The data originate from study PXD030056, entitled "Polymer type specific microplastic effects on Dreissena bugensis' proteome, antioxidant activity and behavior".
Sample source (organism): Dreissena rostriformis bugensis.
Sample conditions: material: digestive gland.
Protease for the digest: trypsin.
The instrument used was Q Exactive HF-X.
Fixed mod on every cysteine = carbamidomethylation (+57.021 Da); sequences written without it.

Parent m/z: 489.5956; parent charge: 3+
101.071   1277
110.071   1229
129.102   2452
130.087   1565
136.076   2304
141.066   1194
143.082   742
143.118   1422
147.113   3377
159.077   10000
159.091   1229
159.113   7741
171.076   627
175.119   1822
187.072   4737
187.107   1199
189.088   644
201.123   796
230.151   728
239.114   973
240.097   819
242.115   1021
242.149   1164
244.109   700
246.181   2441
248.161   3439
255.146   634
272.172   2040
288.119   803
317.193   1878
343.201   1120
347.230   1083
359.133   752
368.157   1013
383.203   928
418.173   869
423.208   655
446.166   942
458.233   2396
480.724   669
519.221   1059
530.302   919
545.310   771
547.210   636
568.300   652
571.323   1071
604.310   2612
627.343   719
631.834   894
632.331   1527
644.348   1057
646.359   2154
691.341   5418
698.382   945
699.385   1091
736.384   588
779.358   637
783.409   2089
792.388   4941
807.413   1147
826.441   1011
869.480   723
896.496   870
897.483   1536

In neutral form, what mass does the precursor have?
Mass (neutral) 1465.765 Da, computed as (m/z − 1.00728) × 3.

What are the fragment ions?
[(101.07, "immonium Q"), (110.07, "immonium H"), (159.11, "a2"), (175.12, "y1"), (187.11, "b2"), (317.19, "y3"), (383.20, "y7-18^2"), (545.31, "y5"), (568.30, "y10-17^2"), (631.83, "y11-18^2"), (632.33, "y11-17^2"), (646.36, "y6"), (783.41, "y7"), (896.50, "y8")]

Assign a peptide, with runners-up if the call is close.
1. SVQQQLHTLDAAR | high, 99%